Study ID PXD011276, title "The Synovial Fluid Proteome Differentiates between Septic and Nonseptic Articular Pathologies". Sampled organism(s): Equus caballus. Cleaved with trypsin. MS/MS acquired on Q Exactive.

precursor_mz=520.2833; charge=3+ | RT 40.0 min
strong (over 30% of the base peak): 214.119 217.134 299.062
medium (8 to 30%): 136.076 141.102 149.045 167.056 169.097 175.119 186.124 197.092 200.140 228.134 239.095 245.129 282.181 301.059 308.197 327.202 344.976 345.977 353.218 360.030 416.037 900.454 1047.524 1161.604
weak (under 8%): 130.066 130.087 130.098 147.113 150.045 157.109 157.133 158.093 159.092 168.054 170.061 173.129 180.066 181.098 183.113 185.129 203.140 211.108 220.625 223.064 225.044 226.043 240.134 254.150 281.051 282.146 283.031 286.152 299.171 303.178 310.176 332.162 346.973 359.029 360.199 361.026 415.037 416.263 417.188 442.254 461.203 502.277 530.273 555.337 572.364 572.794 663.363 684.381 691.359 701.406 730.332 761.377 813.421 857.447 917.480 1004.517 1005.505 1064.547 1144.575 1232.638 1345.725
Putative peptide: VNLAPFSEELRQR (confidence 99%)
Elemental formula: C68H111N21O21
Monoisotopic mass: 1557.8263 Da
Precursor error: +1.1 ppm
Share of listed intensity explained: 40%
Cleavages seen: 9 of 12
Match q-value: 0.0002
Protein's organism: Equus caballus
Observed mass: 1557.828 Da
Residues whose order the peaks leave open: V1-N2, S7-E8, L10-R11
Fragment assignments: 157.109 -> y(1)-H2O | 158.093 -> y(1)-NH3 | 175.119 -> y(1) | 186.124 -> a(2) | 197.092 -> b(2)-NH3 | 214.119 -> b(2) | 282.181 -> int(LAP) | 286.152 -> y(2)-NH3 | 299.171 -> int(NLA) | 303.178 -> y(2) | 310.176 -> b(3)-NH3 | 327.202 -> b(3) | 332.162 -> int(PFS) | 442.254 -> y(3)-NH3 | 461.203 -> int(PFSE) | 555.337 -> y(4)-NH3 | 572.364 -> y(4) | 572.794 -> y(9)-NH3 2+ | 684.381 -> y(5)-NH3 | 701.406 -> y(5) | 813.421 -> y(6)-NH3 | 900.454 -> y(7)-NH3 | 917.480 -> y(7) | 1047.524 -> y(8)-NH3 | 1064.547 -> y(8) | 1144.575 -> y(9)-NH3 | 1161.604 -> y(9) | 1232.638 -> y(10) | 1345.725 -> y(11)